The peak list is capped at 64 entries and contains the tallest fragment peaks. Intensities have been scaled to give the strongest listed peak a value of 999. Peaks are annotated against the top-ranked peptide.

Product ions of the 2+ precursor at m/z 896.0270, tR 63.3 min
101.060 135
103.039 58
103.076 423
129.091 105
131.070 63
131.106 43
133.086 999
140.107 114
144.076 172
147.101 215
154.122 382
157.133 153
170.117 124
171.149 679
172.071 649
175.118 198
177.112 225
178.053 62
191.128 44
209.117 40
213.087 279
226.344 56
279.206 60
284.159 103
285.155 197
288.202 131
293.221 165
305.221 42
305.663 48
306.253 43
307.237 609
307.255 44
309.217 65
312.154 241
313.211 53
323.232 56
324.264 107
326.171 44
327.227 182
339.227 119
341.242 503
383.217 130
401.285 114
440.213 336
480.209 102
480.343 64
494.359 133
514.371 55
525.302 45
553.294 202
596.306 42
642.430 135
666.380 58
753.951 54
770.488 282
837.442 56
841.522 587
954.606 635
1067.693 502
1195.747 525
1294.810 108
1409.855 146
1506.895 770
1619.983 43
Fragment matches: 1506.895 (y13), 172.071 (b1), 954.606 (y8), 841.522 (y7), 1195.747 (y10), 1067.693 (y9), 440.213 (int. PDVQ), 770.488 (y6), 213.087 (int. PD), 312.154 (int. PDV), 553.294 (int. PDVQL), 175.118 (y1), 285.155 (b2), 144.076 (a1), 1409.855 (y12), 642.430 (y5), 288.202 (y2), 401.285 (y3), 1294.810 (y11), 480.209 (b4-NH3), 666.380 (int. PDVQLL), 837.442 (b7), 514.371 (y4), 753.951 (y13 2+), 326.171 (int. LPD), 1619.983 (y14), 596.306 (b5)
Peptide call: (+43.01)-QLPDVQLLAQQLLLR, 90%
PTMs: carbamylation on the N-terminus
Theoretical neutral mass: 1790.0414 Da
Share of listed intensity explained: 51%
Observed mass: 1790.039 Da
Residues whose order the peaks leave open: none

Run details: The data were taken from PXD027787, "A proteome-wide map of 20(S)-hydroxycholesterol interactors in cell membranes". The material is from Mus musculus. The sample: strain: NIH3T3; material: cell lysate; extract: biotinylated 20(S)-hydroxycholesterol probe pulldown. The sample was digested using trypsin. Fragmentation method: HCD.